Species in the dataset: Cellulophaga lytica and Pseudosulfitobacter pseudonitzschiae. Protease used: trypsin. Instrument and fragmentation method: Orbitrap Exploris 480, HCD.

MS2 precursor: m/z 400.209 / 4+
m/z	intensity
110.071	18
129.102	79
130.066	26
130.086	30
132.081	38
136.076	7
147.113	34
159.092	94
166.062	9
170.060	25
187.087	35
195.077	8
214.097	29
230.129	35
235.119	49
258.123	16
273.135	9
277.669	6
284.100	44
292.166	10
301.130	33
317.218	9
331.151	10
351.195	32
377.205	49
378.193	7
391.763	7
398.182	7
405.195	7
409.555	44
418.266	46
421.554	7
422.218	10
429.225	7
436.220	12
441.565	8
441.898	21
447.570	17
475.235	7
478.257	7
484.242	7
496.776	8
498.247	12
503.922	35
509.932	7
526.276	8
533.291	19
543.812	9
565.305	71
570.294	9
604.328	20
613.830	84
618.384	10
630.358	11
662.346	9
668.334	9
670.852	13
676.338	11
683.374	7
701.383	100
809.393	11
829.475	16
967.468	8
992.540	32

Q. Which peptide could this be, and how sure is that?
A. {"AWNPHYKPADTGLK": "almost certain"}

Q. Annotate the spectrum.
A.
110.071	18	Imm-H
129.102	79	y1-H2O
130.066	26	n/a
130.086	30	y1-NH3
132.081	38	n/a
136.076	7	Imm-Y
147.113	34	y1
159.092	94	Imm-W
166.062	9	n/a
170.060	25	n/a
187.087	35	n/a
195.077	8	n/a
214.097	29	n/a
230.129	35	a2
235.119	49	PH internal
258.123	16	b2
273.135	9	WN-CO internal
277.669	6	n/a
284.100	44	n/a
292.166	10	YK internal
301.130	33	WN internal
317.218	9	y3
331.151	10	n/a
351.195	32	y7++
377.205	49	y10+++
378.193	7	n/a
391.763	7	n/a
398.182	7	WNP internal
405.195	7	n/a
409.555	44	y11+++
418.266	46	y4
421.554	7	n/a
422.218	10	n/a
429.225	7	HYK internal
436.220	12	n/a
441.565	8	n/a
441.898	21	n/a
447.570	17	y12+++
475.235	7	n/a
478.257	7	n/a
484.242	7	n/a
496.776	8	y9++
498.247	12	n/a
503.922	35	n/a
509.932	7	n/a
526.276	8	PHYK internal
533.291	19	y5
543.812	9	n/a
565.305	71	y10++
570.294	9	n/a
604.328	20	y6
613.830	84	y11++
618.384	10	n/a
630.358	11	n/a
662.346	9	n/a
668.334	9	n/a
670.852	13	y12++
676.338	11	n/a
683.374	7	y7-H2O
701.383	100	y7
809.393	11	n/a
829.475	16	y8
967.468	8	n/a
992.540	32	y9

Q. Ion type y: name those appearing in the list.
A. y1, y3, y4, y5, y6, y7, y8, y9, y10, y11 and y12.

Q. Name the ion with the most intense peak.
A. Peak m/z 701.383 -> y7: the last 7 residues (PADTGLK), charge 1+.

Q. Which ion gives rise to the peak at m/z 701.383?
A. Peak at m/z 701.383, assigned y7: the last 7 residues (PADTGLK), charge 1+.